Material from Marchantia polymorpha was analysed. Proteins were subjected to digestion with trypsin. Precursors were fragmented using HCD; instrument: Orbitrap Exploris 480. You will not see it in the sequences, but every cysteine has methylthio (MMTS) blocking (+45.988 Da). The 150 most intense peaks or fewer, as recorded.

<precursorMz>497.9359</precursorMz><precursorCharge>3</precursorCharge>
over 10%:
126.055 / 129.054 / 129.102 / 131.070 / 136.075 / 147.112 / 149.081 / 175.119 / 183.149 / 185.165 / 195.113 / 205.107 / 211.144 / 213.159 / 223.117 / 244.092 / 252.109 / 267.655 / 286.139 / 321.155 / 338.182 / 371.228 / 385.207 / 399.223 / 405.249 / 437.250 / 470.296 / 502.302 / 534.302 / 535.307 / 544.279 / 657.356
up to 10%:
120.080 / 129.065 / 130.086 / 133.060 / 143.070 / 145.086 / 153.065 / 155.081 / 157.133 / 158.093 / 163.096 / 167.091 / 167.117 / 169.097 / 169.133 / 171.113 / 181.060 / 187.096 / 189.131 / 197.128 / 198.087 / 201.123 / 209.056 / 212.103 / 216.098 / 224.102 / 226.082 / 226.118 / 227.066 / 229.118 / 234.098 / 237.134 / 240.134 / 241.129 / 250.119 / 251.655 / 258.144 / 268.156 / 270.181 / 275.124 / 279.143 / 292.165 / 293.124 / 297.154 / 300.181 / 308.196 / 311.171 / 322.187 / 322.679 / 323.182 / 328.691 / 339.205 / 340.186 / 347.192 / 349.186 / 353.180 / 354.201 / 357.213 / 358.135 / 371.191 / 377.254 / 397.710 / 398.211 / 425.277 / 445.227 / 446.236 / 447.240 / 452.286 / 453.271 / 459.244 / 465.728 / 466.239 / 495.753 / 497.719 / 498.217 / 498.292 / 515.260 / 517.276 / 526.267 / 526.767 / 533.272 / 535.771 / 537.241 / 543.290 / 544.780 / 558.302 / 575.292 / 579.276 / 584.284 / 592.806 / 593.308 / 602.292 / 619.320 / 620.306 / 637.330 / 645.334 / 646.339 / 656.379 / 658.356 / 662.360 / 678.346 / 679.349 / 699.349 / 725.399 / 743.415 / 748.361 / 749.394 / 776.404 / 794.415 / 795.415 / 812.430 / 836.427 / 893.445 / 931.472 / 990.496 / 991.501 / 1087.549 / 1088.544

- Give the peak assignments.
  175.119 is y1 +R, 338.182 is y2 +Y, 437.250 is y3 +V, 534.302 is y4 +P, 267.655 is y4^2+, 662.360 is y5 +Q, 749.394 is y6 +S, 836.427 is y7 +S, 893.445 is y8 +G, 990.496 is y9 +P, 495.753 is y9^2+, 1087.549 is y10 +P, 544.279 is y10^2+, 592.806 is y11^2+ +P, 211.144 is b2 +LP, 308.196 is b3 +P, 405.249 is b4 +P, 502.302 is b5 +P, 656.379 is b7 +PG, 743.415 is b8 +S, 158.093 is y1-NH3, 321.155 is y2-NH3, 517.276 is y4-NH3, 645.334 is y5-NH3, 535.771 is y10-NH3^2+, 725.399 is b8-H2O, 812.430 is b9-H2O, 183.149 is a2, 377.254 is a4, 292.165 is int(PPP), 349.186 is int(PPPG), 446.236 is int(PPPPG), 533.272 is int(PPPPGS), 543.290 is int(PPPPPG), 136.075 is imm(Y), 268.156 is y4^2+ isotope, 447.240 is int(PPPPG) isotope, 535.307 is y4 isotope, 544.780 is y10^2+ isotope, 593.308 is y11^2+ isotope, 646.339 is y5-NH3 isotope, 991.501 is y9 isotope, 1088.544 is y10 isotope

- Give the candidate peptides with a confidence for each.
  LPPPPPGSSQPVYR
Probability: 98%

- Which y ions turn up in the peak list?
  y1, y2, y3, y4, y5, y6, y7, y8, y9, y10 and y11.

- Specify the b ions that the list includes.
  b2, b3, b4, b5, b7 and b8.

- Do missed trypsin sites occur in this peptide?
  Zero.